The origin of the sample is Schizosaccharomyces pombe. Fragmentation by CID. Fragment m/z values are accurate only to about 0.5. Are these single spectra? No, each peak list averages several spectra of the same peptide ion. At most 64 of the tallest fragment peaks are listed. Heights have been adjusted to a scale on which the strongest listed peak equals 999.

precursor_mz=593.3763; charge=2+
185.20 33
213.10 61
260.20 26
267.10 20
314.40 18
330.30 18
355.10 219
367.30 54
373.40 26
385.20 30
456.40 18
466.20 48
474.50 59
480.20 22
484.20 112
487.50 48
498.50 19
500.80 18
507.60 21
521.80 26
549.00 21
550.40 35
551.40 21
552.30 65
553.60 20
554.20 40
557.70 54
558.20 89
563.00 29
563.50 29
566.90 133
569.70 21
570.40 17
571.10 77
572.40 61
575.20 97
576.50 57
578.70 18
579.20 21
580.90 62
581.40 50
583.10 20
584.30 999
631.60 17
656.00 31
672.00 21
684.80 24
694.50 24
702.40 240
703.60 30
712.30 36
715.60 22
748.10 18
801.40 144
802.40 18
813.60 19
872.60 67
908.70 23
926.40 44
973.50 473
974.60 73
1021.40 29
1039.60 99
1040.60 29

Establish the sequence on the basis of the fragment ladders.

Given a precursor m/z of 593.3763 and a charge of 2+, the neutral mass equals 1184.738 Da.

The y ladder begins at 19.018 (water plus a proton) and is read from the C-terminus:
y2 260.20: +241.18 = a gap, perhaps K/Q + L/I
y3 373.40: +113.20 = L/I
y? 702.40: +329.00 = an unassigned stretch
y? 801.40: +99.00 = V
y? 872.60: +71.20 = A
y? 973.50: +100.90 = T
MH+ exceeds the last y ion by 212.25, corresponding to a gap, perhaps D + P, or L/I + V

b ions read from the N-terminal end; the starting point is a proton (1.007):
b2 213.10: +212.09 = a gap, perhaps D + P, or L/I + V
b4 385.20: +172.10 = a gap, perhaps A + T, or D + G
b5 484.20: +99.00 = V
b7 712.30: +228.10 = a gap, perhaps D + L/I, or E + V, or M + P, or N + N
b9 926.40: +214.10 = a gap, perhaps D + V, or L/I + T
b10 1039.60: +113.20 = L/I
Last b ion to MH+ minus water: 128.13 = K/Q

Joining the ladders at b 712.30 and y 373.40: 101.05 = T

That gives [212.09 Da]TAV[228.10 Da]TLL(K/Q); these steps do not settle the rest. L = Leu or Ile.

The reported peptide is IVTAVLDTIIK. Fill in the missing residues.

212.09 = IV (calculated 212.152)
228.10 = LD (calculated 228.111)
Peptide mass: 1184.738 Da (calculated).

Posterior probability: 99%
Explained peaks:
185.20	a2
213.10	b2
260.20	y2
355.10	y3-H2O
367.30	b4-H2O
373.40	y3
385.20	b4
466.20	b5-H2O
484.20	b5
579.20	b6-H2O
584.30	parent-H2O++
694.50	b7-H2O
702.40	y6
703.60	y6 isotope
712.30	b7
801.40	y7
802.40	y7 isotope
872.60	y8
926.40	b9
973.50	y9
974.60	y9 isotope
1039.60	b10
1040.60	b10 isotope